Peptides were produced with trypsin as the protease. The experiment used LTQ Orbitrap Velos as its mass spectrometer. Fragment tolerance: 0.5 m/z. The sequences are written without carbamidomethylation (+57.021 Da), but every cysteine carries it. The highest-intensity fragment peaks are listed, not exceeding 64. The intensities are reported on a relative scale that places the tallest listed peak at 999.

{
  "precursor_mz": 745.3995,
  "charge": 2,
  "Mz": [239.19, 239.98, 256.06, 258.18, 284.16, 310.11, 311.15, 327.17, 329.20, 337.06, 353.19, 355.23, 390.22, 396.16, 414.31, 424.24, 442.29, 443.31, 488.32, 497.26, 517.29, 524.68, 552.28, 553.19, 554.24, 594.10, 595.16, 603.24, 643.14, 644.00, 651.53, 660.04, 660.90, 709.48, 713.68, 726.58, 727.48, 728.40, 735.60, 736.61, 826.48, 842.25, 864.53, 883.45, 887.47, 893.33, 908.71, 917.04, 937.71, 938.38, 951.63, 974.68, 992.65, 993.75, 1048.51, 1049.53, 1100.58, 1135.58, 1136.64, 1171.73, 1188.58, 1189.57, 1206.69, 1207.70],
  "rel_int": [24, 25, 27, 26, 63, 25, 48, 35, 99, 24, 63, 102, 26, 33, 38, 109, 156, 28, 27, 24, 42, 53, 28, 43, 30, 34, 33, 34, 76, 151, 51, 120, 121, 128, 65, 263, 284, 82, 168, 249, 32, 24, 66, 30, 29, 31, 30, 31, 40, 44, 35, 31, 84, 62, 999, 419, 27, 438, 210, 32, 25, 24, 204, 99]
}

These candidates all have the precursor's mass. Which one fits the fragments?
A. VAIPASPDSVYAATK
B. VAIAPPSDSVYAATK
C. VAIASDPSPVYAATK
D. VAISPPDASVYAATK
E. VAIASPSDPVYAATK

E; VAIASPSDPVYAATK. Match counts for b and y ions: 9 for A, 10 for B, 13 for C, 8 for D and 15 for E.

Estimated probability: 99%
Annotated peaks: 284.16 = b3, 327.17 = a4, 355.23 = b4, 390.22 = y4, 414.31 = a5, 424.24 = b5-H2O, 442.29 = b5, 443.31 = b5 isotope, 553.19 = y5, 736.61 = precursor-H2O++, 864.53 = y8, 951.63 = y9, 1048.51 = y10, 1049.53 = y10 isotope, 1100.58 = b11, 1135.58 = y11, 1136.64 = y11 isotope, 1171.73 = b12, 1188.58 = y12-H2O, 1206.69 = y12, 1207.70 = y12 isotope